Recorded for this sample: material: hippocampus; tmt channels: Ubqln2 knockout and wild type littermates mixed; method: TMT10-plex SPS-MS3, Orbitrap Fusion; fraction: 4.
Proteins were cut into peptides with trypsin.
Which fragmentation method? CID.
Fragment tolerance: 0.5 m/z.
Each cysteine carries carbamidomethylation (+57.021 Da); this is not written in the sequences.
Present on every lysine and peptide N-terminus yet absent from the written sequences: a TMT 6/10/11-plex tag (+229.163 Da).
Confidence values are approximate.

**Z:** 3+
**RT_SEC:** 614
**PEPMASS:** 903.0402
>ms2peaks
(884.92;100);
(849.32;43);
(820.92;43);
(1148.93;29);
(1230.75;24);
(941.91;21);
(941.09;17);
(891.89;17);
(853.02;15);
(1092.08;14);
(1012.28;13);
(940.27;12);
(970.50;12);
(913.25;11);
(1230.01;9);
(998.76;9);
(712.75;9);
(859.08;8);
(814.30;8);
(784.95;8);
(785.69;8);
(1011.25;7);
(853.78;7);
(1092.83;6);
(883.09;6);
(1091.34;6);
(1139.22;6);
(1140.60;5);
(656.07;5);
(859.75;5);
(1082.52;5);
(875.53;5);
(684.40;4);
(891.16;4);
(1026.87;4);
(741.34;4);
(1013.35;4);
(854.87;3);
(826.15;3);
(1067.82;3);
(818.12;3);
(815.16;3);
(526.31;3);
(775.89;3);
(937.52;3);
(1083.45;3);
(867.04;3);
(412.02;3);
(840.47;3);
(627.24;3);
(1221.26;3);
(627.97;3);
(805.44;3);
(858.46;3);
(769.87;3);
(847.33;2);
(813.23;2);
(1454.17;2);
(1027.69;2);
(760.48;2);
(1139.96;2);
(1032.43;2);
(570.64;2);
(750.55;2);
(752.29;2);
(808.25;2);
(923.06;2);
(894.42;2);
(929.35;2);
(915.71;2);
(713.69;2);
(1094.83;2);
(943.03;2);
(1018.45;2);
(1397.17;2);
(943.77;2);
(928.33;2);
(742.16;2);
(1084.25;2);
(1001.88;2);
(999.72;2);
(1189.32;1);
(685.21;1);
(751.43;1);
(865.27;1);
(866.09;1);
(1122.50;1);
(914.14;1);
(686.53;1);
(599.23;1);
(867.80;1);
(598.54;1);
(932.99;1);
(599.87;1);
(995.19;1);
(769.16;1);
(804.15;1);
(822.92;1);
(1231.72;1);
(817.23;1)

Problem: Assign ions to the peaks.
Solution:
412.02 y3+
712.75 b14++
741.34 b15++
826.15 y8+
849.32 b18++
883.09 y9+
913.25 b20++
940.27 y10+
941.91 b21++
998.76 b23++
1011.25 y11+
1026.87 b24++
1091.34 b25++
1148.93 b26++
1230.01 b27++

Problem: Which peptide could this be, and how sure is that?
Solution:
1. TENAGDQHGGGGGGGSGAAGGGGGENYDD, 99%

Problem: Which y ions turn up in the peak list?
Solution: y3, y8, y9, y10 and y11.

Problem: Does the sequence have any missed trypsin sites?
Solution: No site was missed.

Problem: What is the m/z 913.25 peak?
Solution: The ion at m/z 913.25 is b20++, corresponding to the first 20 residues (TENAGDQHGGGGGGGSGAAG), charge 2+.